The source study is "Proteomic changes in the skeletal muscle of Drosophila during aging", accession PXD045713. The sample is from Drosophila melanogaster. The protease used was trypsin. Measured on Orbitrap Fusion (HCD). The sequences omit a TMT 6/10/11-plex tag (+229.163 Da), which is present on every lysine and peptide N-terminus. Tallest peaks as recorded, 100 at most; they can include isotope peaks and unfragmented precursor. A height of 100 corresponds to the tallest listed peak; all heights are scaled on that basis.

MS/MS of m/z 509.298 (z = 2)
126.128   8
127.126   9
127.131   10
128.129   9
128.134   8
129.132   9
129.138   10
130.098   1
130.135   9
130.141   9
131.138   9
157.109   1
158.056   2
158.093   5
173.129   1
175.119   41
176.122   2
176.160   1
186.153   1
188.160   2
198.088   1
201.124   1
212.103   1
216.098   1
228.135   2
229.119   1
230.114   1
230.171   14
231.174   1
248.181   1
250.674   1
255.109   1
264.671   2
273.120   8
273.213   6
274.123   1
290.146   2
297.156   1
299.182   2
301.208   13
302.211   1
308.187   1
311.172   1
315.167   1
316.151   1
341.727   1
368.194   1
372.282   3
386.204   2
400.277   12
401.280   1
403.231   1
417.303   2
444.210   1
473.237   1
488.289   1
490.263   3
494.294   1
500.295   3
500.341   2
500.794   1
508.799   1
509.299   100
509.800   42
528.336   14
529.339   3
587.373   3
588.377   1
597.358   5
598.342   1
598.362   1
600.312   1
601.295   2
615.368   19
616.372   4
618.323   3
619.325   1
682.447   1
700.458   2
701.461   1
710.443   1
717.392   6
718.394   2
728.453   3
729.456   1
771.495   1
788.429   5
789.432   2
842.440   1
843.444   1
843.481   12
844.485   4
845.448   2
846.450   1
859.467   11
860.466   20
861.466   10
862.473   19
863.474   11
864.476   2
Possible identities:
- AVQSIDR (99%)
Modified residues: only the fixed ones; Molecular formula: C40[13C]4H77N12[15N]O14; Share of listed intensity explained: 81%; Protein's organism: Drosophila melanogaster; Observed mass: 1016.581 Da
Annotated peaks: y1 = 175.119, y2 = 290.146, y3 = 403.231, y4 = 490.263, y5 = 618.323, y6 = 717.392, b1 = 301.208, b2 = 400.277, b3 = 528.336, b4 = 615.368, b5 = 728.453, b6 = 843.481, y1-H2O = 157.109, y1-NH3 = 158.093, y2-NH3 = 273.120, y3-NH3 = 386.204, y4-NH3 = 473.237, y5-H2O = 600.312, y5-NH3 = 601.295, b4-H2O = 597.358, b4-NH3 = 598.342, b5-H2O = 710.443, a1 = 273.213, a2 = 372.282, a3 = 500.341, a4 = 587.373, a5 = 700.458, precursor-H2O++ = 500.295, precursor++ = 509.299, internal-SI-CO = 173.129, internal-QS-H2O = 198.088, internal-SI = 201.124, internal-QS = 216.098, internal-VQ = 228.135, internal-ID = 229.119, internal-VQS-H2O = 297.156, internal-VQS = 315.167, internal-SID = 316.151, internal-QSID = 444.210, intact tag = 230.171, reporter = 126.128, reporter = 127.126, reporter = 127.131, reporter = 128.129, reporter = 128.134, reporter = 129.132, reporter = 129.138, reporter = 130.135, reporter = 130.141, reporter = 131.138, y1 isotope = 176.122, intact tag isotope = 231.174, y2-NH3 isotope = 274.123, b1 isotope = 302.211, b2 isotope = 401.280, precursor-H2O++ isotope = 500.794, precursor++ isotope = 509.800, b3 isotope = 529.339, a4 isotope = 588.377, b4-H2O isotope = 598.362, b4 isotope = 616.372, y5 isotope = 619.325, a5 isotope = 701.461, y6 isotope = 718.394, b5 isotope = 729.456, b6 isotope = 844.485